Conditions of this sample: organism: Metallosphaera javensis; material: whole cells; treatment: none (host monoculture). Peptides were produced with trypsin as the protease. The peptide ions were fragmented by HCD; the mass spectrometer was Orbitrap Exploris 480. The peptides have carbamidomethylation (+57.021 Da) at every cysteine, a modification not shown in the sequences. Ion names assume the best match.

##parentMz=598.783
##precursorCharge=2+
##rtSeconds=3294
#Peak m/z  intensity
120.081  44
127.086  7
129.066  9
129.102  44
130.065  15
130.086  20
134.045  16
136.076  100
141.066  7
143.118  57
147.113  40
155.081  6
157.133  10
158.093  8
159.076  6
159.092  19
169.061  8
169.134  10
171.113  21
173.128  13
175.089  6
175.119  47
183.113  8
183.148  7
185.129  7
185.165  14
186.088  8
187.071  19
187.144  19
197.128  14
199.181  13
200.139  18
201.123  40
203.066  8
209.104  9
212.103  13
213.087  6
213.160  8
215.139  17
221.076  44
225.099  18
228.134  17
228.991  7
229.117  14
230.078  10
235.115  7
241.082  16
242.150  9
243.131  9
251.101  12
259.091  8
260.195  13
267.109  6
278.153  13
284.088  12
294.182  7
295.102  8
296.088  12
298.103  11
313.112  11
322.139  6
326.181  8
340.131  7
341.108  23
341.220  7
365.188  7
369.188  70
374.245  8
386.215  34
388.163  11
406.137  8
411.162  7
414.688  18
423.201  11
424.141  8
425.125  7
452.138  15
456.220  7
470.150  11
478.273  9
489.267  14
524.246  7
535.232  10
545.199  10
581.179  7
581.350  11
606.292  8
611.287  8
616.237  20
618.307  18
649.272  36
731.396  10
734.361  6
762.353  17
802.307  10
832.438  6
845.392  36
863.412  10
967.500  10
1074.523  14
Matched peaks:
  134.045 y1 +D
  221.076 y2 +S
  225.099 b2 +HS
  388.163 b3 +Y
  535.232 b4 +F
  649.272 b5 +N
  762.353 b6 +L
  863.412 b7 +T
  203.066 y2-H2O
  845.392 b7-H2O
  423.201 b7-H2O++
  734.361 a6
  120.081 imm(F)
  136.076 imm(Y)
Leading candidate: HSYFNLTISD (very high)
Modified residues: none; Molecular formula: C54H77N13O18; Monoisotopic mass: 1195.5510 Da; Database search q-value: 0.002